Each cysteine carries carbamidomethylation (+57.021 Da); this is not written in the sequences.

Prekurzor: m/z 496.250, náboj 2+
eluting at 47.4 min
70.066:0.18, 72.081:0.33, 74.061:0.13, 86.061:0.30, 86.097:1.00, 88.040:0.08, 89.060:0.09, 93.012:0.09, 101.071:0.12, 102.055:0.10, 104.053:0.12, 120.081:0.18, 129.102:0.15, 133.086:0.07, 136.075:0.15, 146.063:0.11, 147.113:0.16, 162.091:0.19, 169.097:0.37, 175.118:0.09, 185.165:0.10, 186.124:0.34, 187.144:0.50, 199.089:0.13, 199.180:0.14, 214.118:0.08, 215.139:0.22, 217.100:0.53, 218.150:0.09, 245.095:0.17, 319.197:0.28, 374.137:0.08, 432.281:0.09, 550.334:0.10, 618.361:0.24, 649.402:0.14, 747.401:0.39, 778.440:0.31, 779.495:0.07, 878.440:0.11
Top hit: (+42.01)-AMEWITAK
Estimated confidence: 99%
Modifications: acetylation on the N-terminus
Elemental formula: C45H70N10O13S
Explained intensity: 57%
Backbone bonds with an ion: 7 of 7
Source protein: ATP-dependent 6-phosphofructokinase, platelet type (PFKP, Q01813)
Position in protein: 693-700
Fragment assignments:
y_1: 147.113
y_2: 218.150
y_3: 319.197
y_4: 432.281
y_5: 618.361
y_6: 747.401
y_7: 878.440
b_2: 245.095
b_3: 374.137
y_1-H2O: 129.102
a_1: 86.061
a_2: 217.100
internal IT-CO: 187.144
internal IT: 215.139
Imm-T: 74.061
Imm-L/I: 86.097
Imm-E: 102.055
Imm-M: 104.053

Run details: The sample was obtained from Homo sapiens. enzyme=trypsin. Fragmented using HCD.